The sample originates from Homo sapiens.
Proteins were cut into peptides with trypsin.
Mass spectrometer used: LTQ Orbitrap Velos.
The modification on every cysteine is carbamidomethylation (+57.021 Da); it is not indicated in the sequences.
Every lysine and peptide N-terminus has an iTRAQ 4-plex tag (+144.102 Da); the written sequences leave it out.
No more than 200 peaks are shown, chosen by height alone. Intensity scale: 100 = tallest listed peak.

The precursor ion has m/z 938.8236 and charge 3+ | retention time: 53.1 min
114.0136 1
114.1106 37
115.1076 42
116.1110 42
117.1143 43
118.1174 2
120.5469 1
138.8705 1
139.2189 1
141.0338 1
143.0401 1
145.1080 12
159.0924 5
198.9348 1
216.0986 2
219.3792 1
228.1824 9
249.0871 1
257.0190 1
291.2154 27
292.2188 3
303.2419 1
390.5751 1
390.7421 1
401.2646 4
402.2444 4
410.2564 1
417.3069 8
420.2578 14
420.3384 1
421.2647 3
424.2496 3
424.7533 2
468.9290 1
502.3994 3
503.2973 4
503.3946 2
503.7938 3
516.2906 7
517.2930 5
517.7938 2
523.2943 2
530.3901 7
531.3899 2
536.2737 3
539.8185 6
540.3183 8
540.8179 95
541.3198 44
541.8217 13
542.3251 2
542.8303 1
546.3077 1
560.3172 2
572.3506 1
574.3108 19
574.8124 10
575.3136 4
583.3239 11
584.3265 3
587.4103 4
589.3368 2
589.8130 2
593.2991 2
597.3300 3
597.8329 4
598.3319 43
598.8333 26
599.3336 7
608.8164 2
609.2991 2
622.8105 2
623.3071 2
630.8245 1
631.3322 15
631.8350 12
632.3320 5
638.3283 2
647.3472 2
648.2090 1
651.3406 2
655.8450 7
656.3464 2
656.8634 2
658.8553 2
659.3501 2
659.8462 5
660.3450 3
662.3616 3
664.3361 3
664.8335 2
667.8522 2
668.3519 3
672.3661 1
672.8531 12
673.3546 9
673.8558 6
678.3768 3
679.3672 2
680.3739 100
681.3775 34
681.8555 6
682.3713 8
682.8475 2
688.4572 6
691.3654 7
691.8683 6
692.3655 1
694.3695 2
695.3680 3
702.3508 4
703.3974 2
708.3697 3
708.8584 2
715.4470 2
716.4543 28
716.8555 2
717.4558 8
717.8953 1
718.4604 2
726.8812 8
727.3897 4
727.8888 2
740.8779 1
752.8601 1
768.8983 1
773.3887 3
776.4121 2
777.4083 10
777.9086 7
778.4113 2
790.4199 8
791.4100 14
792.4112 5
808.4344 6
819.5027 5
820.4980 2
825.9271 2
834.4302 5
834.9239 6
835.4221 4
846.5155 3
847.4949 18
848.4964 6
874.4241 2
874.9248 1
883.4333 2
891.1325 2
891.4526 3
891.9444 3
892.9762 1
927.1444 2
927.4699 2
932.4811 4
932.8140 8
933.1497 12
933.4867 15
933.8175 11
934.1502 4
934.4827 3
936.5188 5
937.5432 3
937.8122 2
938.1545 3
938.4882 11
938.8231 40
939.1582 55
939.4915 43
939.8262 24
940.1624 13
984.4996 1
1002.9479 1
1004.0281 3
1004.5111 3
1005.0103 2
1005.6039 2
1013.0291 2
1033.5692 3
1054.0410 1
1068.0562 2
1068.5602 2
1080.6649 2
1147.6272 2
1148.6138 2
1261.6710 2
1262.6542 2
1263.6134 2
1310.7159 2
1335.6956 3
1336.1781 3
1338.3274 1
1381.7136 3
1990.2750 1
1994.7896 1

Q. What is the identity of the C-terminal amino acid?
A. K, lysine.

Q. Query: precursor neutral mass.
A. The value is 2813.449 Da, the product of (m/z − 1.00728) and 3.

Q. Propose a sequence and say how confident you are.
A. KLGEMWNNTAADDKQPYEK
Assignment confidence: firm

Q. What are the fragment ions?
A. y1 = 291.22; y2 = 420.26; y3 = 583.32; y4 = 680.37; y5 = 808.43; y6 2+ = 540.82; y7 2+ = 598.33; y8 2+ = 655.85; y9 = 1381.71; y9 2+ = 691.37; y10 2+ = 726.88; y11 2+ = 777.41; y12 2+ = 834.43; y13 2+ = 891.45; y14 2+ = 984.50; b1 = 417.31; b2 = 530.39; b3 = 587.41; b4 = 716.45; b5 = 847.49; b5 2+ = 424.25; b6 = 1033.57; b7 = 1147.63; b7 2+ = 574.31; b8 = 1261.67; b8 2+ = 631.33; b9 2+ = 681.86; b14 2+ = 1004.03; b15 2+ = 1068.06; y2-H2O = 402.24; y4-H2O = 662.36; y5-H2O = 790.42; y5-NH3 = 791.41; y7-H2O 2+ = 589.34; y7-NH3 2+ = 589.81; y9-NH3 2+ = 682.85; y11-NH3 2+ = 768.90; y12-NH3 2+ = 825.93; b8-NH3 2+ = 622.81; b9-H2O 2+ = 672.85; b10-H2O 2+ = 708.37; b10-NH3 2+ = 708.86; a2 = 502.40; a4 = 688.46; a5 = 819.50; parent-H2O 3+ = 932.81; parent 3+ = 938.82; int NT = 216.10; int KQ = 401.26; int DKQ = 516.29; immonium W = 159.09; tag ion = 145.11; tag reporter = 114.11; tag reporter = 115.11; tag reporter = 116.11; tag reporter = 117.11; tag reporter iso1 = 118.12; y1 iso1 = 292.22; y2 iso1 = 421.26; b5 2+ iso1 = 424.75; int DKQ iso1 = 517.29; b2 iso1 = 531.39; y6 2+ iso1 = 541.32; y6 2+ iso2 = 541.82; y6 2+ iso3 = 542.33; b7 2+ iso1 = 574.81; b7 2+ iso2 = 575.31; y3 iso1 = 584.33; y7 2+ iso1 = 598.83; y7 2+ iso2 = 599.33; b8-NH3 2+ iso1 = 623.31; b8 2+ iso1 = 631.84; b8 2+ iso2 = 632.33; y8 2+ iso1 = 656.35; b9-H2O 2+ iso1 = 673.35; b9-H2O 2+ iso2 = 673.86; y4 iso1 = 681.38; y9 2+ iso1 = 691.87; y9 2+ iso2 = 692.37; b4 iso1 = 717.46; b4 iso2 = 718.46; y10 2+ iso1 = 727.39; y10 2+ iso2 = 727.89; y11 2+ iso1 = 777.91; y11 2+ iso2 = 778.41; y5-NH3 iso1 = 792.41; b5 iso1 = 848.50; parent-H2O 3+ iso1 = 933.15; parent-H2O 3+ iso2 = 933.49; parent-H2O 3+ iso3 = 933.82; parent 3+ iso1 = 939.16; parent 3+ iso2 = 939.49; parent 3+ iso3 = 939.83; b15 2+ iso1 = 1068.56